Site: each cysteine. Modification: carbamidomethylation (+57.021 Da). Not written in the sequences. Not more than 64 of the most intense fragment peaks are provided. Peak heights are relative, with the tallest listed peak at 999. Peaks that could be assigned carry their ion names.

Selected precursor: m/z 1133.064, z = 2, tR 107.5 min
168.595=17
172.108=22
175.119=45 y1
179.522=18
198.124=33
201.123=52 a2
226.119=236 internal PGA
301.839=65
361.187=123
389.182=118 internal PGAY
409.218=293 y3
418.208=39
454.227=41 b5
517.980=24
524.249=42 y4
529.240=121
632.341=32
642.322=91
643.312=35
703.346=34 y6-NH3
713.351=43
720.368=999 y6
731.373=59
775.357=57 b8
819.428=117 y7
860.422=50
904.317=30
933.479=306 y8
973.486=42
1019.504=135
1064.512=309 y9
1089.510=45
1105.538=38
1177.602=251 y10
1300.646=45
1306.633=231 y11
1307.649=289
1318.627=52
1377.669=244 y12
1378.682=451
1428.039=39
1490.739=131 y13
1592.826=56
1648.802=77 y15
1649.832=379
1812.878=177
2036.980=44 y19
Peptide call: DIPGAYGTLAELMNVPVDAYR (99%)
Mods: none; Protein's organism: Sordaria macrospora; Order not fixed by the main ion series: D1-I2, P3-A5, G7-T8, P16-V17, A19-Y20

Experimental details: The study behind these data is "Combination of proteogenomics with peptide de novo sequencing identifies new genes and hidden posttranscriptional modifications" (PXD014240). Sampled organism(s): Sordaria macrospora. Peptides were generated by digestion with trypsin.